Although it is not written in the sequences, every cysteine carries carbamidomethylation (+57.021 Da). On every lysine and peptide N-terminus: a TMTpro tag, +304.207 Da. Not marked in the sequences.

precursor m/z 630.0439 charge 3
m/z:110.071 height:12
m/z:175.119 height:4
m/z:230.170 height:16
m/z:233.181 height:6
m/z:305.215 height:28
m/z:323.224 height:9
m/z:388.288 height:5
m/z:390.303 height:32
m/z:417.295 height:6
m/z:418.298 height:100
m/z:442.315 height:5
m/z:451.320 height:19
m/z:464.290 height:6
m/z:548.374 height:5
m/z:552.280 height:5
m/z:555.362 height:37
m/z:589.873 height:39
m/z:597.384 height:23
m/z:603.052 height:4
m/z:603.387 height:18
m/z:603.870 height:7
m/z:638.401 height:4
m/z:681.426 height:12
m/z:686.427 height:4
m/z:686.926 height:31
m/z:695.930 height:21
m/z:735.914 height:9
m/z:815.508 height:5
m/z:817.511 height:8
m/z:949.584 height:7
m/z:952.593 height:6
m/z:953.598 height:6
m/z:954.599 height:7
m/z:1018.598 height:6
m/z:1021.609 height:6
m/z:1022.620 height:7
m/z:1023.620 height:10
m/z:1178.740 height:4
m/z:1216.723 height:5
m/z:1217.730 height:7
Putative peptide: LPPS(+79.97)PEKK - near certain
Modifications: phosphorylation on S4 | Elemental formula: C65[13C]21H146N13[15N]6O24P | Precursor mass error: +2.5 ppm | Matched intensity: 62% | Backbone bonds with an ion: 4 of 7 | Protein match: Microtubule-associated protein 4 (MAP4, P27816) | Taxon: Homo sapiens
Assigned peaks:
ion	m/z
whole tag	305.215
a(1)	390.303
b(1)	418.298
y(2)++	442.315
y(1)	451.320
y(4)++	555.362
y(5)-H3PO4++	589.873
p-H3PO4+++	597.384
y(6)-H3PO4++	638.401
b(4)-H3PO4	681.426
y(7)-H3PO4++	686.926
y(7)++	735.914
y(5)-H3PO4	1178.740

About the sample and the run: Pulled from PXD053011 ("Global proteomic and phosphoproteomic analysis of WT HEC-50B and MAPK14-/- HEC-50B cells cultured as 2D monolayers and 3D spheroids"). Sample origin: Homo sapiens. Sample details: strain: HEC-50B; material: cells; time: 12 days culture; extract: phosphopeptides (Fe-NTA enrichment); mixed conditions: wild type and MAPK14 knockout, 2D monolayer and 3D spheroid; fraction: 1. Protease used: trypsin. MS/MS on Orbitrap Exploris 480, fragmentation by HCD.